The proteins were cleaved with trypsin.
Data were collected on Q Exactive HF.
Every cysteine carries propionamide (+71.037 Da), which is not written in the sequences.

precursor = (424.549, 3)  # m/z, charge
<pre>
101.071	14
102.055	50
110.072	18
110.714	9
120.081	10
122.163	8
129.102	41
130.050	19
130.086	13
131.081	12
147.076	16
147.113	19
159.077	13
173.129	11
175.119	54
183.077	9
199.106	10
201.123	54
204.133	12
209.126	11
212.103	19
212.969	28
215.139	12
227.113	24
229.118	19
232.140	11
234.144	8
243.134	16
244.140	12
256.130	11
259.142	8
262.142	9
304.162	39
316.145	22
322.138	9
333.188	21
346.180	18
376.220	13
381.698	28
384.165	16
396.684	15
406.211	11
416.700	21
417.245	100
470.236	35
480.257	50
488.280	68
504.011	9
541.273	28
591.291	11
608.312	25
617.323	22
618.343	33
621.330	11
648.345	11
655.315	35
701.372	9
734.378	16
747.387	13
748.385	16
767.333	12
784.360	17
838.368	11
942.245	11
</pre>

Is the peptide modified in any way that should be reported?
No, none.

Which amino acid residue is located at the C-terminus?
Arginine, i.e. R.

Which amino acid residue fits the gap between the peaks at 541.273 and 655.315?
The interval measures 114.042 and matches asparagine (N), residue mass 114.043.

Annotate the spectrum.
175.12 y1, 304.16 y2, 417.25 y3, 209.13 y3^2+, 488.28 y4, 617.32 y5, 244.14 b2, 470.24 b4, 541.27 b5, 655.32 b6, 784.36 b7, 227.11 b2-NH3, 767.33 b7-NH3, 384.17 b7-NH3^2+, 838.37 b8-NH3, 102.06 immonium E

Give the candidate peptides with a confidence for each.
1. SRPEANEALER: very strong